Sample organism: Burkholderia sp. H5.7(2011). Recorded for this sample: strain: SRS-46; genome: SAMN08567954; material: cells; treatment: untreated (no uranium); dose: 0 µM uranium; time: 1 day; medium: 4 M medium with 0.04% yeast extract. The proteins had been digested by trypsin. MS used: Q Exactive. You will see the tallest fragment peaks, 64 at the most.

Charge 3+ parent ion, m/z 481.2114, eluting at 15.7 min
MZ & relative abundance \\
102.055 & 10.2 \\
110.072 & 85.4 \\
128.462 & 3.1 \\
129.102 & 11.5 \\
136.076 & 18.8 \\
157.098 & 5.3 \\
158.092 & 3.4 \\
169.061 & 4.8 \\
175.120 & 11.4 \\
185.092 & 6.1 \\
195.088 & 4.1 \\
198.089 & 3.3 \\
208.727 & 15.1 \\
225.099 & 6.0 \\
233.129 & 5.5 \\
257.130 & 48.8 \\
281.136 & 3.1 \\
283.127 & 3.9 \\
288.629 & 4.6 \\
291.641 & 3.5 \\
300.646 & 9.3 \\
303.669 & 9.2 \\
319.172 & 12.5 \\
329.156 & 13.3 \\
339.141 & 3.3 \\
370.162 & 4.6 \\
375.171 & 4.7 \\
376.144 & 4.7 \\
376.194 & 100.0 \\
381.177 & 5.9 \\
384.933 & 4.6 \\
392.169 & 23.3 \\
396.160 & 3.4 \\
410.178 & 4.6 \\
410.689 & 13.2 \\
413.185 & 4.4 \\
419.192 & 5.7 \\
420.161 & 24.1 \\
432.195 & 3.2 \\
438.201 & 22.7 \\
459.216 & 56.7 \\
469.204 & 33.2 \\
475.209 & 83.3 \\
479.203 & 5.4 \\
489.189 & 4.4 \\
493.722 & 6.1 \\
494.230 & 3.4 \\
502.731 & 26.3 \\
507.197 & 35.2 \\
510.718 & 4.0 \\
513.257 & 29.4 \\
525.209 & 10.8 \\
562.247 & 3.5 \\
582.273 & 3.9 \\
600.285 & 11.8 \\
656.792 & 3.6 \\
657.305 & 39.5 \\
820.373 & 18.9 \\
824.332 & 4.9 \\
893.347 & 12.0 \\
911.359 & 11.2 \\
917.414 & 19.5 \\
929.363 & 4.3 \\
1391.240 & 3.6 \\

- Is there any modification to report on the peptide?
  Negative.

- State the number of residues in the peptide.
  15 residues in total.

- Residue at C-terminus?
  R, that is, arginine.

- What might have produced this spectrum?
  {"EGGGHSPYGSHGGSR": "99%"}

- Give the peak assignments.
  102.055 a1
110.072 Imm-H
136.076 Imm-Y
157.098 int(SP-CO)
158.092 y1-NH3
169.061 b2-H2O
175.120 y1
185.092 int(SP)
195.088 int(GH)
225.099 int(HS)
257.130 y5++
291.641 y6-H2O++
300.646 y6++
319.172 y3
329.156 y7++
339.141 int(GGHS)
376.194 y4
410.689 y8++
419.192 y13+++
420.161 b5-H2O
438.201 y14+++
459.216 y9++
475.209 prec-H2O+++
493.722 y10-H2O++
502.731 y10++
507.197 b6-H2O
513.257 y5
525.209 b6
582.273 y6-H2O
600.285 y6
656.792 y14++
657.305 y7
820.373 y8
824.332 b9-H2O
911.359 b10-H2O
917.414 y9